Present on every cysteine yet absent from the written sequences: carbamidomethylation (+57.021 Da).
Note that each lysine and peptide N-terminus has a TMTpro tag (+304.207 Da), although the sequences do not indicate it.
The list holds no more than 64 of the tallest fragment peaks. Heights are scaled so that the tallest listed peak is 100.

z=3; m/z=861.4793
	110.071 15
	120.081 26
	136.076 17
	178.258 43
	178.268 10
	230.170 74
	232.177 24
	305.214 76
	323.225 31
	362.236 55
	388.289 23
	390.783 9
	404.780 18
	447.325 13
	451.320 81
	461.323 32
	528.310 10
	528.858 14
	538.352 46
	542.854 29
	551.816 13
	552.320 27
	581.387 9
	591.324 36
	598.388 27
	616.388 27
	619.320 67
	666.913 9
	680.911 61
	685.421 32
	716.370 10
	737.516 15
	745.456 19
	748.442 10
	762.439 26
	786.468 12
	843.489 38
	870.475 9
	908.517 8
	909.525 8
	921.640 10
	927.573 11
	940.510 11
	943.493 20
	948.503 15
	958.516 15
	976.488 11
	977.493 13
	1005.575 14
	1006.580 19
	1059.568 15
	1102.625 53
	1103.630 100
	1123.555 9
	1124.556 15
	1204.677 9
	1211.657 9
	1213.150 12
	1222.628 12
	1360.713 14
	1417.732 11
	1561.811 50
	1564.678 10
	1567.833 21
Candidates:
  KALYFEYTDGTFSK (confidence 90%)
Modified residues: only the fixed ones
Calculated monoisotopic mass: 2581.4250 Da
Mass error: -3.4 ppm
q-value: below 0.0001
Organism: Mus musculus
Measured neutral mass: 2581.416 Da
Residues the ladder does not order: none
Peaks accounted for: 451.320 = y1, 305.214 = tag ion, 680.911 = b6++, 538.352 = y2, 843.489 = y5, 461.323 = b3++, 685.421 = y3, 542.854 = b4++, 616.388 = b5++, 120.081 = F immonium, 762.439 = b7++, 404.780 = b2++, 136.076 = Y immonium, 958.516 = y6, 1059.568 = y7, 737.516 = b1, 786.468 = y4, 1222.628 = y8, 940.510 = y6-H2O, 921.640 = b3, 870.475 = b9++
Apparently also in the isolation window: GPCPPYFFK, 2+, precursor 860.97. Ions: 598.388 = y2, 619.320 = b3, 716.370 = b4, 745.456 = y3, 908.517 = y4, 976.488 = b6, 1005.575 = y5, 1102.625 = y6, 1123.555 = b7

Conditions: The sample derives from Mus musculus. Conditions of this sample: material: heart. Proteolysis: trypsin. For these measurements the instrument was Orbitrap Fusion Lumos and fragmentation was done by HCD.